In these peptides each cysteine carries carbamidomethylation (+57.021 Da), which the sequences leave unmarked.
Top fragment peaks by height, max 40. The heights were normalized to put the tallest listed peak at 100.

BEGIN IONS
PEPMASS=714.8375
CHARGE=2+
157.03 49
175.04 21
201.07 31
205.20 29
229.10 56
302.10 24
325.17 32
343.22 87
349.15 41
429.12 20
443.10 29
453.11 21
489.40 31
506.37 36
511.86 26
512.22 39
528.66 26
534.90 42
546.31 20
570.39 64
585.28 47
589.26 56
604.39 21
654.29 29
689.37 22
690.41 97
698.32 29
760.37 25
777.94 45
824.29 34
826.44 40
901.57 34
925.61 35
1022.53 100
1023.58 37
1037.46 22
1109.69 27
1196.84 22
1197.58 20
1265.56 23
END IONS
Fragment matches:
  824.29 y8
  229.10 b2 +VE
  302.10 y3-NH3
  760.37 b7-NH3
  1265.56 b12-NH3
  201.07 a2
Best candidate: VEVNYATADM(+15.99)TAK - 0.60; alternatively something else - 0.40
Observed mass: 1427.660 Da

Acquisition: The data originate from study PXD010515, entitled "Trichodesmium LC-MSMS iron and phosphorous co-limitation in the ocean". Organism: Trichodesmium erythraeum IMS101. The sample: strain: IMS101. The digesting enzyme was trypsin. Instrument | Orbitrap Fusion. Fragment masses are of low resolution, good to about 0.5 m/z.